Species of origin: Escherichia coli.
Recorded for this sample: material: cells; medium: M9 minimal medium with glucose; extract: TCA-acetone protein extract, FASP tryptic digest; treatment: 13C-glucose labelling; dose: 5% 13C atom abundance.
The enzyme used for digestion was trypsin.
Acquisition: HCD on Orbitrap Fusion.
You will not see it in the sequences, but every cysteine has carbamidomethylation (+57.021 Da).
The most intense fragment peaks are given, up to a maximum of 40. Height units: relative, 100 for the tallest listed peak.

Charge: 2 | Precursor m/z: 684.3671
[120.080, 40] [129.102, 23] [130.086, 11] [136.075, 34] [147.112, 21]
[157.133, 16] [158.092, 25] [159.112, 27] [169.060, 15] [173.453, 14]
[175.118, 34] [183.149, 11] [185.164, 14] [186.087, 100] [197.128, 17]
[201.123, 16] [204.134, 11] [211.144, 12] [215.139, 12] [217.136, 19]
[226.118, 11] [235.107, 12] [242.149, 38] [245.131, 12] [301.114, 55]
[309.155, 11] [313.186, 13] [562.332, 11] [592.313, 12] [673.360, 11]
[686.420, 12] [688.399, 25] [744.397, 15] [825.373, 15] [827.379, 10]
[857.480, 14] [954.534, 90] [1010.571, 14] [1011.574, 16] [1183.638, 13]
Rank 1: NADLPLAQAAIDR (high, 99%)
Error: -0.6 ppm
Cleavages seen: 7 of 12
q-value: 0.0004
Protein: Outer membrane protein assembly factor BamD (bamD, P0AC04)
Residues: 82-94
Measured neutral mass: 1366.720 Da
Assigned peaks:
| m/z | ion |
|---|---|
| 158.092 | a2 |
| 169.060 | b2-NH3 |
| 175.118 | y1 |
| 183.149 | LP-CO internal |
| 186.087 | b2 |
| 211.144 | LP internal |
| 301.114 | b3 |
| 313.186 | LAQ internal |
| 673.360 | y6 |
| 744.397 | y7 |
| 857.480 | y8 |
| 954.534 | y9 |